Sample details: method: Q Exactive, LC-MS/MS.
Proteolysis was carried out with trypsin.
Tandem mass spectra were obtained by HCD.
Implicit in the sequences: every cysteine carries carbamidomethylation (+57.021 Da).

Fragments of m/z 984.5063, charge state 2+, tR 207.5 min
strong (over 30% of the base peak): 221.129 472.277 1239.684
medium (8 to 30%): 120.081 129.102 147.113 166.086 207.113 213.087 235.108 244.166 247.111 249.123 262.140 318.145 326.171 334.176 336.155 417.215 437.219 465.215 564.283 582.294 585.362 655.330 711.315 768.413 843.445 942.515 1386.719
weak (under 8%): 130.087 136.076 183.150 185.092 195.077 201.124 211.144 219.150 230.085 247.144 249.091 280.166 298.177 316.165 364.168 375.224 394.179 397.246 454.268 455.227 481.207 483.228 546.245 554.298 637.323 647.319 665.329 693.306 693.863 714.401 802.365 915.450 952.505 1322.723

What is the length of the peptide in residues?
Length: 17 residues.

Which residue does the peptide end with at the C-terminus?
K, that is, lysine.

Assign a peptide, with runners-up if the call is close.
TFSFVM(ox)PSLVEEIPLDK
Confidence in the match: 0.99

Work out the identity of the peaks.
[(147.113, "y1"), (262.140, "y2"), (375.224, "y3"), (472.277, "y4"), (585.362, "y5"), (714.401, "y6"), (843.445, "y7"), (942.515, "y8"), (1239.684, "y11"), (1386.719, "y12"), (693.863, "y12++"), (249.123, "b2"), (336.155, "b3"), (483.228, "b4"), (582.294, "b5"), (129.102, "y1-H2O"), (130.087, "y1-NH3"), (454.268, "y4-H2O"), (1322.723, "y12-CH4SO"), (318.145, "b3-H2O"), (465.215, "b4-H2O"), (564.283, "b5-H2O"), (665.329, "b6-CH4SO"), (711.315, "b6-H2O"), (221.129, "a2"), (455.227, "a4"), (554.298, "a5"), (952.505, "precursor-CH4SO++"), (183.150, "IP-CO internal"), (185.092, "PS internal"), (201.124, "SL internal"), (207.113, "FS-CO internal"), (211.144, "IP internal"), (219.150, "FV-CO internal"), (235.108, "FS internal"), (247.111, "VM(ox) internal"), (247.144, "FV internal"), (280.166, "PSL-H2O internal"), (298.177, "PSL internal"), (316.165, "SFV-H2O internal"), (326.171, "PLD internal"), (334.176, "SFV internal"), (394.179, "FVM(ox) internal"), (397.246, "PSLV internal"), (655.330, "PSLVEE internal"), (120.081, "Imm-F")]

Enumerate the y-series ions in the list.
y1, y2, y3, y4, y5, y6, y7, y8, y11 and y12.

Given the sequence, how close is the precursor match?
Calc. m/z 984.5054, error +1.0 ppm.

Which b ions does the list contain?
b2, b3, b4 and b5.